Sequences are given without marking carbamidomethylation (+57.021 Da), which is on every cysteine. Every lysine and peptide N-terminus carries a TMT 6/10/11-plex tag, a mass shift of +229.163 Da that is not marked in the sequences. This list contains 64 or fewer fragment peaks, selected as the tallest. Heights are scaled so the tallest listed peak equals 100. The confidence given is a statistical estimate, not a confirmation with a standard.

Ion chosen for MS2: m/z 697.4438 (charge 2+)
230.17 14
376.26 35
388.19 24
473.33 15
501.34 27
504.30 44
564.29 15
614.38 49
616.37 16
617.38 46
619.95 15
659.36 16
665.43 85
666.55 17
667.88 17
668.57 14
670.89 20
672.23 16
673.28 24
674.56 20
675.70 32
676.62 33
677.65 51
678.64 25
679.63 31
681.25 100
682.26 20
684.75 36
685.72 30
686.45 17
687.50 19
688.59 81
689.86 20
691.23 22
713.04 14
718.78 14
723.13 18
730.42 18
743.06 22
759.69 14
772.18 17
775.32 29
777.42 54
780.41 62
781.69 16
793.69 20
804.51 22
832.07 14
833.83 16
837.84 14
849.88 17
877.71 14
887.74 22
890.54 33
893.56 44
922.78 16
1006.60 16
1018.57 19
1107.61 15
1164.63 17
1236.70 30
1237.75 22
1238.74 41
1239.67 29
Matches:
1. GTILYLQK (confidence 99%)
Monoisotopic mass: 1392.8746 Da
Explained intensity: 32%
Bonds covered: 7 of 7
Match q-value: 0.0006
Protein: PH and SEC7 domain-containing protein 2 (PSD2, Q9BQI7)
Measured neutral mass: 1392.873 Da
Order taken from the database: none
Fragment ions:
230.17 14 none
376.26 35 y1
388.19 24 b2
473.33 15 a3
501.34 27 b3
504.30 44 y2
564.29 15 none
614.38 49 b4
616.37 16 none
617.38 46 y3
619.95 15 none
659.36 16 none
665.43 85 none
666.55 17 none
667.88 17 none
668.57 14 none
670.89 20 none
672.23 16 none
673.28 24 none
674.56 20 none
675.70 32 none
676.62 33 none
677.65 51 none
678.64 25 none
679.63 31 none
681.25 100 none
682.26 20 none
684.75 36 none
685.72 30 none
686.45 17 none
687.50 19 none
688.59 81 precursor-H2O++
689.86 20 none
691.23 22 none
713.04 14 none
718.78 14 none
723.13 18 none
730.42 18 none
743.06 22 none
759.69 14 none
772.18 17 none
775.32 29 none
777.42 54 b5
780.41 62 y4
781.69 16 none
793.69 20 none
804.51 22 none
832.07 14 none
833.83 16 none
837.84 14 none
849.88 17 none
877.71 14 none
887.74 22 none
890.54 33 b6
893.56 44 y5
922.78 16 none
1006.60 16 y6
1018.57 19 b7
1107.61 15 y7
1164.63 17 none
1236.70 30 none
1237.75 22 none
1238.74 41 none
1239.67 29 none

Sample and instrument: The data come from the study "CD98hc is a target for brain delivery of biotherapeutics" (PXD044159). The analysed material came from Homo sapiens. Digestion enzyme: trypsin. For these measurements the instrument was Orbitrap Fusion and fragmentation was done by CID. Low-resolution MS/MS; allow 0.5 m/z on fragment masses.